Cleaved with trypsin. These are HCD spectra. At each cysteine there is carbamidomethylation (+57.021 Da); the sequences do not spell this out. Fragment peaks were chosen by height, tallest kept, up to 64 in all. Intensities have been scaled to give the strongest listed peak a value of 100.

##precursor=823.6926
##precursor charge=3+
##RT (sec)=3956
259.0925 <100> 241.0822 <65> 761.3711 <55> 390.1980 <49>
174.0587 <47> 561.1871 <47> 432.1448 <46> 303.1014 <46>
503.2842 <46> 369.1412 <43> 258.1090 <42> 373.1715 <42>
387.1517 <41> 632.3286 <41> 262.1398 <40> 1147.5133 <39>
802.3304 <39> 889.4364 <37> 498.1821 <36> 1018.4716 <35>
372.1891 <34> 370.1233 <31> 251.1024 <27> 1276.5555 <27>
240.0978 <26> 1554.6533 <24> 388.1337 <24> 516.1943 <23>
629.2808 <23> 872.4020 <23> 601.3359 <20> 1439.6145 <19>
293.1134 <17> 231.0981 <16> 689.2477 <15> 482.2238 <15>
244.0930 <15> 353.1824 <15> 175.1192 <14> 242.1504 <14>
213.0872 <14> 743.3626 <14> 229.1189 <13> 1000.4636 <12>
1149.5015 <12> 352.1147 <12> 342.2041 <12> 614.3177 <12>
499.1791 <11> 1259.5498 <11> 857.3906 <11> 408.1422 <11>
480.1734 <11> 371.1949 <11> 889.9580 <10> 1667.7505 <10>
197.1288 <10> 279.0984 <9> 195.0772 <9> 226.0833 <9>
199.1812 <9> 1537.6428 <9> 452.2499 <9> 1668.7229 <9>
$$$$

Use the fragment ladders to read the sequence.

Neutral mass 2468.056 Da (precursor m/z 823.6926, 3+).

Starting from water plus a proton (19.018), the y series reads from the C-terminus:
y2 262.1398: +243.1220 = a mass that would fit D + K, or R + S
y3 390.1980: +128.0582 = Q
y4 503.2842: +113.0862 = L/I
y5 632.3286: +129.0444 = E
y6 761.3711: +129.0425 = E
y7 889.4364: +128.0653 = Q
y8 1018.4716: +129.0352 = E
y9 1147.5133: +129.0417 = E
y10 1276.5555: +129.0422 = E
y11 1439.6145: +163.0590 = Y
y12 1554.6533: +115.0388 = D
From the final y ion to the full peptide (MH+): 914.41 = unidentified residues

b ions in order from the N-terminus, measured from a proton (1.007):
b1 174.0587: +173.0514 = M with the terminal +42.01
b2 303.1014: +129.0427 = E
b3 432.1448: +129.0434 = E
b4 561.1871: +129.0423 = E
b5 689.2477: +128.0606 = Q
b6 802.3304: +113.0827 = L/I

From b 802.3304, y 1554.6533 and the neutral mass: 113.09 = L/I

Combined: [Acetyl]-MEEEQLLDYEEEQEELQ[243.1220 Da]. These steps give only the mass of each gap. Mass does not tell L from I, so L stands for either.

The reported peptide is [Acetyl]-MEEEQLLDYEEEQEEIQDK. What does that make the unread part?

The gap of 243.1220 is DK, calculated 243.122.
Whole peptide: calculated 2468.042 Da, measured 2468.056.

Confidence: secure, 99%
Peak annotations:
| m/z | ion |
|---|---|
| 174.0587 | b_1 |
| 229.1189 | int. LD |
| 231.0981 | int. EE-CO |
| 240.0978 | int. EQ-H2O |
| 241.0822 | int. EE-H2O |
| 242.1504 | int. QL |
| 244.0930 | int. QD |
| 251.1024 | int. DY-CO |
| 258.1090 | int. EQ |
| 259.0925 | int. EE |
| 262.1398 | y_2 |
| 279.0984 | int. DY |
| 293.1134 | int. YE |
| 303.1014 | b_2 |
| 342.2041 | int. LLD |
| 353.1824 | int. EQL-H2O |
| 369.1412 | int. EEQ-H2O |
| 370.1233 | int. EEE-H2O |
| 371.1949 | int. EQL |
| 372.1891 | y_3-H2O |
| 373.1715 | y_3-NH3 |
| 387.1517 | int. EEQ |
| 388.1337 | int. EEE |
| 390.1980 | y_3 |
| 408.1422 | int. DYE |
| 432.1448 | b_3 |
| 503.2842 | y_4 |
| 516.1943 | int. EEEQ |
| 561.1871 | b_4 |
| 614.3177 | y_5-H2O |
| 632.3286 | y_5 |
| 689.2477 | b_5 |
| 743.3626 | y_6-H2O |
| 761.3711 | y_6 |
| 802.3304 | b_6 |
| 872.4020 | y_7-NH3 |
| 889.4364 | y_7 |
| 1000.4636 | y_8-H2O |
| 1018.4716 | y_8 |
| 1147.5133 | y_9 |
| 1276.5555 | y_10 |
| 1439.6145 | y_11 |
| 1554.6533 | y_12 |